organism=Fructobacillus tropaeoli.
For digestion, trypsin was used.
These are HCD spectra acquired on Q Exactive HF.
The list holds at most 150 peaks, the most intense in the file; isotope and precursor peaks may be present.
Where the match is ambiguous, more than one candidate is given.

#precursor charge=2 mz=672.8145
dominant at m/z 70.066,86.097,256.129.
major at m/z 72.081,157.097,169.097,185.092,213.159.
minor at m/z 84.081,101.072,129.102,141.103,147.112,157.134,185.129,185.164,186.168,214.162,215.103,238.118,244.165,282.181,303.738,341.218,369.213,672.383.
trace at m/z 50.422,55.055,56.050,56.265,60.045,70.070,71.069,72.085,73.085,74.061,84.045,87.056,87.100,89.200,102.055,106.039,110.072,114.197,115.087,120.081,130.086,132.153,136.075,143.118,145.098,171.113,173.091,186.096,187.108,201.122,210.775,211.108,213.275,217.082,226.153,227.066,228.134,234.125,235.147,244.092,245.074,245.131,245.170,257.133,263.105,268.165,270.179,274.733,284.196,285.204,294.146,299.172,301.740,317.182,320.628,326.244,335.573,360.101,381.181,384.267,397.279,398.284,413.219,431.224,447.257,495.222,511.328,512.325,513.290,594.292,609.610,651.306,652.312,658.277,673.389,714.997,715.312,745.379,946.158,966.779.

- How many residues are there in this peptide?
  12 amino acid residues.

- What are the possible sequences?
  SPALNFGYNSM(ox)K
Confidence: 99%
Alternative assignments: -

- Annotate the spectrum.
  60.045: a1
70.066: Imm-P
71.069: Imm-P+i
84.081: Imm-K-NH3
86.097: Imm-L/I
87.056: Imm-N
87.100: Imm-L/I+i
120.081: Imm-F
129.102: y1-H2O
130.086: y1-NH3
136.075: Imm-Y
141.103: internal PA-CO
147.112: y1
157.097: a2
157.134: internal AL-CO
169.097: internal PA
185.092: b2
185.129: internal AL
186.096: b2+i
228.134: a3
238.118: b3-H2O
256.129: b3
257.133: b3+i
282.181: internal PAL
294.146: y2
299.172: internal ALN
317.182: y3-CH4SO
341.218: a4
369.213: b4
381.181: y3
431.224: y4-CH4SO
495.222: y4
651.306: y6-CH4SO
652.312: y6-CH4SO+i
715.312: y6